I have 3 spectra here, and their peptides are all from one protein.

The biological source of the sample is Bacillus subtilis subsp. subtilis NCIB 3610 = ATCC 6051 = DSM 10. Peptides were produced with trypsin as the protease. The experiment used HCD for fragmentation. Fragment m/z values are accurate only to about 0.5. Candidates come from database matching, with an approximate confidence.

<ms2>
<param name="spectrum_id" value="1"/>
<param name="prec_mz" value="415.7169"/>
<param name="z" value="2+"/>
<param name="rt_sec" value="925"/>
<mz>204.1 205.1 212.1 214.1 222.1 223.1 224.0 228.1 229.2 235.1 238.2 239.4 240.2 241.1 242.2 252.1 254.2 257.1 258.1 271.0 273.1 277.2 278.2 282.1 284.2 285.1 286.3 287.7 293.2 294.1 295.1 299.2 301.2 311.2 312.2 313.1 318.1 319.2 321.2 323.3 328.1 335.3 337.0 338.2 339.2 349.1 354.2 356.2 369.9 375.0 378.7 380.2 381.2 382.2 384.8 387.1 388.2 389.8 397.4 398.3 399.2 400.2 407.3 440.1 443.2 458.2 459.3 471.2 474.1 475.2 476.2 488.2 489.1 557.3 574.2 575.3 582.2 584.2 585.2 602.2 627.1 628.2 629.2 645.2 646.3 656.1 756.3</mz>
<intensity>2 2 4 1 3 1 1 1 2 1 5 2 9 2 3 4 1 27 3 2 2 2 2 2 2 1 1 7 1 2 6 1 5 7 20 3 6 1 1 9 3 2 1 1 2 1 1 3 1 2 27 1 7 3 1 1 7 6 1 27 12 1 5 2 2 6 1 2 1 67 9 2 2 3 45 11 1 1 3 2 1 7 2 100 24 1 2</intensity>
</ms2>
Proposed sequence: GQAVYHR (confidence 0.99)
Annotation: 312.2: y_2 +HR | 475.2: y_3 +Y | 574.2: y_4 +V | 287.7: y_4++ | 645.2: y_5 +A | 323.3: y_5++ | 257.1: b_3 +GQA | 356.2: b_4 +V | 294.1: y_2-H2O | 295.1: y_2-NH3 | 458.2: y_3-NH3 | 557.3: y_4-NH3 | 756.3: y_6-NH3 | 240.2: b_3-NH3 | 339.2: b_4-NH3 | 328.1: a_4 | 459.3: y_3-NH3 iso1 | 476.2: y_3 iso1 | 575.3: y_4 iso1 | 646.3: y_5 iso1

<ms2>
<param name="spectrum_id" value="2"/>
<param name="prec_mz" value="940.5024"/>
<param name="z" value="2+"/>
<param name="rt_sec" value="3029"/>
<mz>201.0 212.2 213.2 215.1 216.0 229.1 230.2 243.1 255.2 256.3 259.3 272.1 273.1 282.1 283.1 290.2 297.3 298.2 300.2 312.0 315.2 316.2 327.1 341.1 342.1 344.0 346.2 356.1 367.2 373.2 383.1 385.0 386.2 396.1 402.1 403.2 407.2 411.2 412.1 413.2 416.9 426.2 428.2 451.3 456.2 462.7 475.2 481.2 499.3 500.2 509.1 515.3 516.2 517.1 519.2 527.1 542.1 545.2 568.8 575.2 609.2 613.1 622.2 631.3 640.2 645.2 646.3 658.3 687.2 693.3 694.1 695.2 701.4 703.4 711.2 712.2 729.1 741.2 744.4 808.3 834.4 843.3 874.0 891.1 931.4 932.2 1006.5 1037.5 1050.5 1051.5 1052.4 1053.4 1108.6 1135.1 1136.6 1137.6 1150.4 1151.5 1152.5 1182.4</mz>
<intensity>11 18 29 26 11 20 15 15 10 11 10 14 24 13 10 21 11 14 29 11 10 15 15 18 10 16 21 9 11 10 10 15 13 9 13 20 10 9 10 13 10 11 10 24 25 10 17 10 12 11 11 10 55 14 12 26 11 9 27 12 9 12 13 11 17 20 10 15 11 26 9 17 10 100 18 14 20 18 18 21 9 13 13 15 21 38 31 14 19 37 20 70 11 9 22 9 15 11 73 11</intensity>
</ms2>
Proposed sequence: VLFDRNEYVVELIDR (confidence 0.99)
Annotation: 290.2: y_2 +DR | 403.2: y_3 +I | 516.2: y_4 +L | 645.2: y_5 +E | 744.4: y_6 +V | 1006.5: y_8 +YV | 703.4: y_11++ +RNE | 891.1: y_14++ +LFD | 213.2: b_2 +VL | 475.2: b_4 +FD | 631.3: b_5 +R | 1037.5: b_8 +NEY | 1136.6: b_9 +V | 272.1: y_2-H2O | 931.4: prec-H2O++ | 517.1: y_4 iso1 | 646.3: y_5 iso1 | 1137.6: b_9 iso1

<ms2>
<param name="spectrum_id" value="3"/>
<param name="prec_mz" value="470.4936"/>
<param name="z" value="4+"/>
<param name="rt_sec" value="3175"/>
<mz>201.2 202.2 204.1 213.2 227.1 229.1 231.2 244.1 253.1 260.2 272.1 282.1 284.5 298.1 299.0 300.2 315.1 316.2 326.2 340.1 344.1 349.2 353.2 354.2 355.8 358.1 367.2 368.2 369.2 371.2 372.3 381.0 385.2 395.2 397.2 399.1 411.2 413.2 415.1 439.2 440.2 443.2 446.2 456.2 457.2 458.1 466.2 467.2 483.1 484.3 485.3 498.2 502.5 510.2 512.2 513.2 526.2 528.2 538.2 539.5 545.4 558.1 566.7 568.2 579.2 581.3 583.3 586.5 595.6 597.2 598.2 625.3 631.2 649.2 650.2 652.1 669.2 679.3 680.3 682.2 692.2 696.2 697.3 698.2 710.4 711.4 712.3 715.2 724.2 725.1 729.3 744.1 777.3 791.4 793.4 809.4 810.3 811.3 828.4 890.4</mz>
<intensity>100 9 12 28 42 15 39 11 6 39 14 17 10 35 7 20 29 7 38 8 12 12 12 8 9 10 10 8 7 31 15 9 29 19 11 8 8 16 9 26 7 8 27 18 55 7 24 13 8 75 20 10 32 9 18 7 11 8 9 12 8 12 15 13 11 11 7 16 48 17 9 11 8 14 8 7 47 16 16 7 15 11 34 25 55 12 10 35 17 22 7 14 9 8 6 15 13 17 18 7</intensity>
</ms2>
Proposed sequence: DIWQFGELLQHHDLK (confidence 0.99)
Annotation: 260.2: y_2 +LK | 512.2: y_4 +HD | 649.2: y_5 +H | 777.3: y_6 +Q | 890.4: y_7 +L | 502.5: y_8++ +L | 595.6: y_10++ +GE | 669.2: y_11++ +F | 229.1: b_2 +DI | 415.1: b_3 +W | 729.3: b_6-H2O | 201.2: a_2 | 397.2: b_3-H2O or y_10+++ | 466.2: prec-H2O++++ | 513.2: y_4 iso1

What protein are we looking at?
Uncharacterized protein YgxA (ygxA, Q04385).

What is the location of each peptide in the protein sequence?
VLFDRNEYVVELIDR (95-109), DIWQFGELLQHHDLK (234-248), GQAVYHR (276-282).

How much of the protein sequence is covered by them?
The covered part amounts to 37 of 294 residues (13%).